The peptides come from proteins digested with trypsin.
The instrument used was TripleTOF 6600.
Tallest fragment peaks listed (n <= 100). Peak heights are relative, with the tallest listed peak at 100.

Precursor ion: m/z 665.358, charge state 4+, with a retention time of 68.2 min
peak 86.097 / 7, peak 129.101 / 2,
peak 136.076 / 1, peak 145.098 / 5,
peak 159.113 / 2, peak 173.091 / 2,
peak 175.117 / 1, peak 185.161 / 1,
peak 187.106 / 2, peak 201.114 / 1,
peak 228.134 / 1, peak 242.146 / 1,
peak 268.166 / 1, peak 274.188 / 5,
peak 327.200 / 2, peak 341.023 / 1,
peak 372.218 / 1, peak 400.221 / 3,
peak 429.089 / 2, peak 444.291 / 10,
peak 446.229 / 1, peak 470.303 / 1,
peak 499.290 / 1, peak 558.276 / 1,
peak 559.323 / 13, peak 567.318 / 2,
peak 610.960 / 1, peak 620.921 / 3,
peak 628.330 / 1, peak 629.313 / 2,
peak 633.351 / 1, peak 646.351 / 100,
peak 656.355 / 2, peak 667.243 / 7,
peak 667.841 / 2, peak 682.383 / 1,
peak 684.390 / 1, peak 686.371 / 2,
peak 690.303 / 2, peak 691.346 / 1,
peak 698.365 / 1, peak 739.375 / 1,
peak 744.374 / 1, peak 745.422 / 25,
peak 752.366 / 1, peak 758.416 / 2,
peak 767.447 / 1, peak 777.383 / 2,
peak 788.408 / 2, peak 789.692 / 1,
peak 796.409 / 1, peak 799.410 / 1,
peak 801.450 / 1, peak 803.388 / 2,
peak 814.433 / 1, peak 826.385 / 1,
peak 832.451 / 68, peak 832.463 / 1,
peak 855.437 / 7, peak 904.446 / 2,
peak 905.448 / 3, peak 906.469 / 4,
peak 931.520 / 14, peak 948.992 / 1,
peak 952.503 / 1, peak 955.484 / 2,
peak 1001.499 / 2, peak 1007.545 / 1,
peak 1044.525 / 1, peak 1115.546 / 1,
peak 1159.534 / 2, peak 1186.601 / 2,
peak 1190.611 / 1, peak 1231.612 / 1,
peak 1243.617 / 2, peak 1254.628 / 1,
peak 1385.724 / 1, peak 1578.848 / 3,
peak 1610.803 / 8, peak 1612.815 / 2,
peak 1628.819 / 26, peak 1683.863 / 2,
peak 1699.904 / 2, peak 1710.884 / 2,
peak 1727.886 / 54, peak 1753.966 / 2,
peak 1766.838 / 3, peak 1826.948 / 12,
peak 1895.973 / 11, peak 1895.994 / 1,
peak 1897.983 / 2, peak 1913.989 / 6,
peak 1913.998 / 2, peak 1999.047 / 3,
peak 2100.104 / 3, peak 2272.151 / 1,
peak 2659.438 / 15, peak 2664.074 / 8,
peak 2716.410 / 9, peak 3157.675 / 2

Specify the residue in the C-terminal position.
Arginine, symbol R.

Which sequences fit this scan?
IDKLDVTSQARNEGTVVSVSDGIVR - very high

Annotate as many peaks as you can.
86.10 immonium L/I
159.11 int(VS-28)
175.12 y1
187.11 int(VS)
274.19 y2
444.29 y4
470.30 b4
559.32 y5
567.32 b5-18
628.33 y6-18
629.31 y6-17
646.35 y6
684.39 b6
745.42 y7
814.43 y8-18
832.45 y8
855.44 b8-17
931.52 y9
948.99 b18-17^2
1610.80 b15-18
1628.82 b15
1699.90 a16
1710.88 b16-17
1727.89 b16
1826.95 b17
1895.97 b18-18
1913.99 b18
2100.10 b20
2272.15 b22

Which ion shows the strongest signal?
m/z 646.351: y6, the last 6 residues (SDGIVR), charge 1+.

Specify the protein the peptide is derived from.
ATP synthase subunit alpha (atpA, C3K1E8), residues 17 to 41.

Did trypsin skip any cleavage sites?
n = 2; after K3 and R11.

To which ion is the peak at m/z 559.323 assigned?
Ion y5 is the peak at m/z 559.323: the last 5 residues (DGIVR), charge 1+.